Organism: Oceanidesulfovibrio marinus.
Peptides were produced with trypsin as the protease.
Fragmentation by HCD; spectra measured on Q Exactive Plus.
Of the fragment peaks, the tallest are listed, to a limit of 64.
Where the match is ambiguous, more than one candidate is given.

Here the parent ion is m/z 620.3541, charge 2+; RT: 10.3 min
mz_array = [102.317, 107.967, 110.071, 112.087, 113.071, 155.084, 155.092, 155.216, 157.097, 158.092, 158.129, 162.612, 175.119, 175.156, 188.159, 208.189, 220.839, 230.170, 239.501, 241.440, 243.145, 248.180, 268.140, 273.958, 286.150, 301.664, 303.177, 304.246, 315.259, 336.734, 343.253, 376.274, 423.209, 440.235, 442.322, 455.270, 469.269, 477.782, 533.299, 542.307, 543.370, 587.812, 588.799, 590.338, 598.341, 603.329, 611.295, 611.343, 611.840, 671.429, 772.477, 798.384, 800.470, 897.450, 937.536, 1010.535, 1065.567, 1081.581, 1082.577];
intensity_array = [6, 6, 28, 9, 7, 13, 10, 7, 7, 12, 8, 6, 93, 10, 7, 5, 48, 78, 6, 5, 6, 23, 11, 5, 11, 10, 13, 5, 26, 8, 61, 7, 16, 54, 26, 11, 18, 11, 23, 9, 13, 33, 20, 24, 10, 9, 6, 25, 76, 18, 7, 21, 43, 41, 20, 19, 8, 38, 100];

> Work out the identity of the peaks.
110.071 is H immonium; 112.087 is R-NH3 immonium; 158.092 is y1-NH3; 175.119 is y1; 230.170 is cleaved tag; 286.150 is y2-NH3; 303.177 is y2; 315.259 is a1; 343.253 is b1; 423.209 is y3-NH3; 440.235 is y3; 442.322 is b2; 469.269 is b6^2; 533.299 is b7^2; 543.370 is b3; 611.343 is precursor-H2O^2; 611.840 is precursor-NH3^2; 671.429 is b4; 772.477 is a5; 798.384 is y6; 800.470 is b5; 897.450 is y7; 937.536 is b6

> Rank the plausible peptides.
[+229.1629]-LVTQEHQR
Confidence: 99%
Next best: none found

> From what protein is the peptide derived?
HAMP domain-containing protein (E8L03_12590, A0ABX6NGG2), residues 147 to 154; it is shared, with other genes numbering 1.

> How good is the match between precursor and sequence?
The theoretical m/z is 620.3540, which gives an error of +0.2 ppm.

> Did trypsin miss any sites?
It has none.